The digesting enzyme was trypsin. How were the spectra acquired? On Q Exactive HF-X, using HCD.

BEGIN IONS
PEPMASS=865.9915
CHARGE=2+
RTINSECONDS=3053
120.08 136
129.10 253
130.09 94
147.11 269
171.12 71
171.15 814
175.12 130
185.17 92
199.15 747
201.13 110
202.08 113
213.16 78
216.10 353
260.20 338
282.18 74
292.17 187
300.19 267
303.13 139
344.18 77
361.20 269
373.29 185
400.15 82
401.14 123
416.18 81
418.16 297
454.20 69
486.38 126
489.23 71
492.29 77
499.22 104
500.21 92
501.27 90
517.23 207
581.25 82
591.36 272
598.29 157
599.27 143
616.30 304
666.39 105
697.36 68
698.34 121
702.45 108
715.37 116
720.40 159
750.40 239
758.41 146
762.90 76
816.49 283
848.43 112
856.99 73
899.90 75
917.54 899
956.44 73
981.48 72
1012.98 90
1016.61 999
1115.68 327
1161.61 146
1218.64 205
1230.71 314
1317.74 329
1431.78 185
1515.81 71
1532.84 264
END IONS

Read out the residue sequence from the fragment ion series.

Precursor record: m/z 865.9915 | charge 2+ | neutral mass 1729.968 Da.

With water plus a proton (19.018) as the starting point, the y ladder from the C-terminus reads:
y1 147.11: +128.09 = K
y2 260.20: +113.09 = L/I
y3 373.29: +113.09 = L/I
y4 486.38: +113.09 = L/I
y6 702.45: +216.07 = a gap (could be D + T, or E + S, in either order)
y7 816.49: +114.04 = N
y8 917.54: +101.05 = T
y9 1016.61: +99.07 = V
y10 1115.68: +99.07 = V
y11 1230.71: +115.03 = D
y12 1317.74: +87.03 = S
y13 1431.78: +114.04 = N
y14 1532.84: +101.06 = T
From: last y ion; to: whole peptide (MH+); difference: 198.14 = perhaps V + V

b-ion series, N-terminus onward, starting at 1.007 (a proton):
b2 199.15: +198.14 = perhaps V + V
b3 300.19: +101.04 = T
b5 501.27: +201.08 = a gap (could be N + S, in either order)
b6 616.30: +115.03 = D
b7 715.37: +99.07 = V

Combined: [gap 198.14]TNSDVVTN[gap 216.07]LLLK. These steps give only the mass of each gap. L = Leu or Ile.

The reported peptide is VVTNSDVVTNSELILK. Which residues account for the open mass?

198.14: VV, 198.137 by calculation
216.07: SE, 216.075 by calculation
Its calculated mass is 1729.946 Da, and the precursor gives 1729.968.

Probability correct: 0.99
Fragment assignments: 147.11 (y1 +K); 260.20 (y2 +L); 373.29 (y3 +I); 486.38 (y4 +L); 702.45 (y6 +SE); 816.49 (y7 +N); 917.54 (y8 +T); 1016.61 (y9 +V); 1115.68 (y10 +V); 1230.71 (y11 +D); 1317.74 (y12 +S); 1431.78 (y13 +N); 1532.84 (y14 +T); 199.15 (b2 +VV); 300.19 (b3 +T); 501.27 (b5 +NS); 616.30 (b6 +D); 715.37 (b7 +V); 129.10 (y1-H2O); 130.09 (y1-NH3); 1515.81 (y14-NH3); 758.41 (y14-NH3^2+); 282.18 (b3-H2O); 598.29 (b6-H2O); 599.27 (b6-NH3); 697.36 (b7-H2O); 698.34 (b7-NH3); 171.15 (a2); 856.99 (prec-H2O^2+); 201.13 (int. VT); 202.08 (int. NS); 216.10 (int. TN); 303.13 (int. TNS); 416.18 (int. NSDV); 418.16 (int. TNSD)